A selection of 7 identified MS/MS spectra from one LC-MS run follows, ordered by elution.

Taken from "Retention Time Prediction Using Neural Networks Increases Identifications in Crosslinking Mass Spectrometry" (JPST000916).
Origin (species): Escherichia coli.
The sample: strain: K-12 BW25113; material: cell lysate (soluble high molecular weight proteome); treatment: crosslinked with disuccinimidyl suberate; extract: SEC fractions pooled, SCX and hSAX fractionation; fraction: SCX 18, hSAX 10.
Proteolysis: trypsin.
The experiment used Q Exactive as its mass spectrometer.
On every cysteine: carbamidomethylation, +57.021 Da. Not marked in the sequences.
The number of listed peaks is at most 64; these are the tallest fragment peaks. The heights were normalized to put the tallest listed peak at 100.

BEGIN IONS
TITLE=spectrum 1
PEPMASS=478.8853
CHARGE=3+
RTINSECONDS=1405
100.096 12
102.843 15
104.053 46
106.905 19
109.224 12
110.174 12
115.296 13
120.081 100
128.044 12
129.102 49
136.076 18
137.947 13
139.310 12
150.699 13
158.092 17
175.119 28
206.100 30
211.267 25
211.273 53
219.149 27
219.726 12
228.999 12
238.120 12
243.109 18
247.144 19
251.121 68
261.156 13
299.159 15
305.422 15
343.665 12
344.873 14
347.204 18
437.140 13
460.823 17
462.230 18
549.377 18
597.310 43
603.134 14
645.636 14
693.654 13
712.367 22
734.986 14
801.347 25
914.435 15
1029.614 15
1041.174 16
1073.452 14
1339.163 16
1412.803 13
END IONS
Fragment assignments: 120.08 (immonium F) | 251.12 (a2) | 104.05 (immonium M) | 175.12 (y1) | 801.35 (y7) | 347.20 (y3) | 462.23 (y4) | 158.09 (y1-NH3) | 914.44 (y8) | 343.67 (y6^2)
Sequences that fit:
  MFNQLDSHDTAR, near certain

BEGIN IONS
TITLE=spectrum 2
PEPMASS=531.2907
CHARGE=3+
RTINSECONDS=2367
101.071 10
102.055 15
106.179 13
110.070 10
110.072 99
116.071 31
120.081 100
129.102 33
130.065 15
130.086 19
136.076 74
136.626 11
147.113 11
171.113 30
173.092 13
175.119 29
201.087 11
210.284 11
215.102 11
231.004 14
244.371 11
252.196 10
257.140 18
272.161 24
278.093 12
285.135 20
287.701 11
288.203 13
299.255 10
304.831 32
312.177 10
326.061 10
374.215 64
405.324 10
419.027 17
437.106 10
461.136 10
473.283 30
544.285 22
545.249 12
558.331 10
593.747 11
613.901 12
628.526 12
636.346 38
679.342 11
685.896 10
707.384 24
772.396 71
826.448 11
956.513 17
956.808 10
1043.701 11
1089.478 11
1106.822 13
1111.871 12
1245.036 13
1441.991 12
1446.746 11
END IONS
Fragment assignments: 136.08 (immonium Y) | 772.40 (b8) | 374.22 (y4) | 636.35 (y6) | 473.28 (y5) | 175.12 (y1) | 707.38 (y7) | 544.29 (b6) | 956.51 (b10)
Sequences that fit:
  RTGSAALDLAYVAAGR, very likely

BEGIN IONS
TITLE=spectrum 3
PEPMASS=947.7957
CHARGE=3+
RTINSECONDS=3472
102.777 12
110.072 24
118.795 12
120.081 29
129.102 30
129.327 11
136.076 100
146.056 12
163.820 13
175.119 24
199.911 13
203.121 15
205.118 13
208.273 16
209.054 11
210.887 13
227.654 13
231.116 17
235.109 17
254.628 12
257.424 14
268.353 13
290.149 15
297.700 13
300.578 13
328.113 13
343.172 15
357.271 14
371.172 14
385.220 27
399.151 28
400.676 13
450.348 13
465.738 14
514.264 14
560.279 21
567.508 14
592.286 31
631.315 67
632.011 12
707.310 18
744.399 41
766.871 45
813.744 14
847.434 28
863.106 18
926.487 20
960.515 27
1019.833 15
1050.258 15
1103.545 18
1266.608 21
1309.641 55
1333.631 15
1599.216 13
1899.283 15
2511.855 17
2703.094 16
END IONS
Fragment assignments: 136.08 (immonium Y) | 631.32 (y6) | 1309.64 (b11) | 766.87 (y14^2) | 744.40 (y7) | 120.08 (immonium F) | 847.43 (b7) | 399.15 (ADPD internal) | 385.22 (b3) | 960.52 (b8) | 175.12 (y1) | 560.28 (y5) | 235.11 (YA internal) | 343.17 (y3-NH3) | 514.26 (b4) | 328.11 (DPD internal)
Sequences that fit:
  RLDEVYALYADPDADFDKLAAEQGR, very likely

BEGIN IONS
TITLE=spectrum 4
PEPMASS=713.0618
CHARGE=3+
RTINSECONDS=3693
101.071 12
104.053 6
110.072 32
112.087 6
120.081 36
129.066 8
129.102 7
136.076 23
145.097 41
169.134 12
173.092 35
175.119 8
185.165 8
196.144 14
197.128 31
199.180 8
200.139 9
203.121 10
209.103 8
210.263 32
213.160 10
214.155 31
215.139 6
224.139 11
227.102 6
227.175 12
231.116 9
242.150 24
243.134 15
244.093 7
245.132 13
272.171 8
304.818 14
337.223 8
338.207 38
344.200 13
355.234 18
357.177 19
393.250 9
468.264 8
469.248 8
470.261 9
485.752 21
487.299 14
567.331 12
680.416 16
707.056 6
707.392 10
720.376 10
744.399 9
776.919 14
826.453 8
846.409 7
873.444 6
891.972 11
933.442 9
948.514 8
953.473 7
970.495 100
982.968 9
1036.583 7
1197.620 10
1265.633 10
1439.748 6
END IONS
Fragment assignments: 970.50 (y8) | 338.21 (b3-NH3) | 214.16 (a2) | 242.15 (b2) | 485.75 (y8^2) | 357.18 (LEN internal) | 355.23 (b3) | 680.42 (b6-H2O) | 243.13 (LE internal) | 487.30 (y4) | 776.92 (y13^2) | 245.13 (LM internal) | 344.20 (LMV internal) | 227.18 (LL internal) | 567.33 (b5-H2O) | 101.07 (a1) | 224.14 (b2-H2O) | 891.97 (y15^2) | 720.38 (y12^2) | 1197.62 (y10) | 213.16 (VL internal) | 707.39 (p-NH3^3) | 203.12 (MV-CO internal) | 470.26 (LLEN internal) | 744.40 (y6) | 231.12 (MV internal) | 199.18 (LL-CO internal) | 185.17 (VL-CO internal) | 468.26 (b4-H2O) | 948.51 (y16^2) | 337.22 (b3-H2O) | 826.45 (y14^2) | 469.25 (b4-NH3) | 953.47 (y8-NH3) | 129.10 (y1-H2O) | 244.09 (EN internal) | 1036.58 (b9-H2O) | 1439.75 (y12) | 104.05 (immonium M) | 112.09 (immonium R-NH3) | 227.10 (PE internal) | 707.06 (p-H2O^3) | 215.14 (LE-CO internal) | 873.44 (y7)
Sequences that fit:
  QLLMVLLENIPEQESRPK, near certain

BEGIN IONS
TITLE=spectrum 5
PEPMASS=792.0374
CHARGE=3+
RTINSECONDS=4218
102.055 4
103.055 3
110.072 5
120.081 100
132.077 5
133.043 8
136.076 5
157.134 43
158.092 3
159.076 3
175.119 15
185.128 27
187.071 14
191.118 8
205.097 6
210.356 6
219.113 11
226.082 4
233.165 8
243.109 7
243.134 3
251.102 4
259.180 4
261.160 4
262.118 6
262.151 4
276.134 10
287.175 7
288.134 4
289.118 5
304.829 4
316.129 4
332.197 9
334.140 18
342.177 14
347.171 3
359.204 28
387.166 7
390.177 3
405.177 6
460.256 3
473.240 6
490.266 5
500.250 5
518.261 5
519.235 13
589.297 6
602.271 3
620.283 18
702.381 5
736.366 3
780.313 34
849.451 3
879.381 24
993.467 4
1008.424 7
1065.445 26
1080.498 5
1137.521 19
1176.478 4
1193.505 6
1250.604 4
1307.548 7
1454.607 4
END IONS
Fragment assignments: 120.08 (immonium F) | 157.13 (a2) | 780.31 (y6) | 359.20 (y3) | 185.13 (b2) | 1065.45 (y9) | 879.38 (y7) | 334.14 (EGF internal) | 620.28 (y5) | 175.12 (y1) | 187.07 (EG internal) | 342.18 (y3-NH3) | 519.24 (y4) | 219.11 (FA internal) | 276.13 (GFA internal) | 332.20 (FAL internal) | 133.04 (immonium C(cam)) | 233.17 (LF-CO internal) | 191.12 (FA-CO internal) | 1008.42 (y8) | 1307.55 (y11) | 243.11 (NQ internal) | 1193.51 (y10) | 205.10 (GF internal) | 405.18 (EGFA internal) | 589.30 (b6) | 262.12 (FN internal) | 702.38 (b7) | 500.25 (b5-H2O) | 518.26 (b5) | 490.27 (a5) | 261.16 (LF internal) | 1454.61 (y12) | 102.06 (immonium E) | 262.15 (y2) | 316.13 (EGF-H2O internal) | 1176.48 (y10-NH3) | 390.18 (FNQ internal) | 159.08 (EG-CO internal) | 602.27 (y5-H2O) | 849.45 (b8) | 243.13 (LE internal) | 158.09 (y1-NH3)
Sequences that fit:
  ALEGFALFAFNQGEVCTCPSR, near certain

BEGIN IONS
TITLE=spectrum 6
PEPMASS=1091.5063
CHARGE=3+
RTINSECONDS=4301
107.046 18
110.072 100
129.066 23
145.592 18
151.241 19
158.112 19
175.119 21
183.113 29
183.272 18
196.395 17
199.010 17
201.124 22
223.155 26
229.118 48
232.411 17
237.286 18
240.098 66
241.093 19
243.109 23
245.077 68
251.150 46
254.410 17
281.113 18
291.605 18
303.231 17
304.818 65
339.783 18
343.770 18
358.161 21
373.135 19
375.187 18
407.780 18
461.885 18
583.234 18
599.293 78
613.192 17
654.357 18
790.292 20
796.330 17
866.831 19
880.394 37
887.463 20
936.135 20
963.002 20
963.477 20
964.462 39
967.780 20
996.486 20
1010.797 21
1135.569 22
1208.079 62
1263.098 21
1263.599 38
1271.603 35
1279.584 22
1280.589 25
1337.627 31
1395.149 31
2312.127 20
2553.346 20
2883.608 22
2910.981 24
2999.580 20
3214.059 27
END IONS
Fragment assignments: 110.07 (immonium H) | 599.29 (y4) | 229.12 (b2) | 964.46 (y7) | 1263.60 (y21-NH3^2+i) | 880.39 (y13^2) | 1271.60 (y21^2) | 1280.59 (y9+i) | 243.11 (QGG internal) | 1279.58 (y9) | 201.12 (a2) | 358.16 (b3) | 175.12 (y1) | 1263.10 (y21-NH3^2) | 373.14 (DEQ internal) | 583.23 (b5-NH3)
Sequences that fit:
  IDEQNMQGGNSLLLHLDDWEHLDNYFR, very likely

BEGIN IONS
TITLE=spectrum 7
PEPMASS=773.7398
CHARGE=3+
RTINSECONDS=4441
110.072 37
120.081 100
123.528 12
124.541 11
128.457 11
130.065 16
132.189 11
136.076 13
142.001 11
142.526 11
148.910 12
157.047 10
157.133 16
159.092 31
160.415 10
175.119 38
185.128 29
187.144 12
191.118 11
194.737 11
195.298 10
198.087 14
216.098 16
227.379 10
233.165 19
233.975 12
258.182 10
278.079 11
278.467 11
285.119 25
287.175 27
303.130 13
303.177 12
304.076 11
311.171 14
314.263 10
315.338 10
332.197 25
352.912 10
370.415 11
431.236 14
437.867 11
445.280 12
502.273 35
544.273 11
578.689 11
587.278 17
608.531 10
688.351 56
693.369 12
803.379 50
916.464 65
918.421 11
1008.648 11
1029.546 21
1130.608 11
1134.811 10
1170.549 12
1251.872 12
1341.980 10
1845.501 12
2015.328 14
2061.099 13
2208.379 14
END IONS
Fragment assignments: 120.08 (immonium F) | 916.46 (y7) | 688.35 (y5) | 803.38 (y6) | 175.12 (y1) | 502.27 (y4) | 159.09 (immonium W) | 185.13 (b2) | 285.12 (SQS-H2O internal) | 332.20 (b3) | 1029.55 (y8) | 157.13 (a2) | 216.10 (SQ internal) | 198.09 (SQ-H2O internal) | 431.24 (y3) | 303.13 (SQS internal) | 303.18 (y2) | 445.28 (b4)
Sequences that fit:
  LAFISQSAAVSNTILDWAQQR, near certain